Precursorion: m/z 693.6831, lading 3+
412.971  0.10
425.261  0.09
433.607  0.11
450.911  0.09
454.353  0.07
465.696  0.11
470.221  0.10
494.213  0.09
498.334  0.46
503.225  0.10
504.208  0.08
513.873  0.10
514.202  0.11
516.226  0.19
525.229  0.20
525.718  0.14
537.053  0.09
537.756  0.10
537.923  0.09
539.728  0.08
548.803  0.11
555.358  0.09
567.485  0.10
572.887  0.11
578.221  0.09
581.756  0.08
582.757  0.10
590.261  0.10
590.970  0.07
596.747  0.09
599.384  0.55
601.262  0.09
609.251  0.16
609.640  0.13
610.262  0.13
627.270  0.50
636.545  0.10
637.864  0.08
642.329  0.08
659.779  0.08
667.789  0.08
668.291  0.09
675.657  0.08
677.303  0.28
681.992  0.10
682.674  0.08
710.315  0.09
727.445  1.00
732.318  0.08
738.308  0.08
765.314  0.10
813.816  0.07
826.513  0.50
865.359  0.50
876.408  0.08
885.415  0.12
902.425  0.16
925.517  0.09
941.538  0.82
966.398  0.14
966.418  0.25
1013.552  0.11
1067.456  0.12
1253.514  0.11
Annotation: y4 at 498.334 | y5 at 599.384 | y6 at 727.445 | y7 at 826.513 | y8 at 941.538 | b5 at 590.261 | b6 at 677.303 | b8 at 865.359 | b9 at 966.418 | b10 at 1067.456 | b12 at 1253.514 | b12++ at 627.270 | y10-NH3++ at 548.803 | b10-H2O++ at 525.229 | b10-NH3++ at 525.718 | b13-H2O++ at 667.789 | b13-NH3++ at 668.291 | b14-NH3++ at 732.318
Putative peptide: KNM(+15.99)EASSTTTADVQTPILR [99%]
Mods: oxidation on M3; Molecular formula: C85H147N25O33S; Precursor mass error: -1.9 ppm; Matched intensity: 56%; Bonds covered: 10 of 18; Stretches of unproven order: K1-A5, S7-T8, P16-R19

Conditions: The sample was digested using trypsin.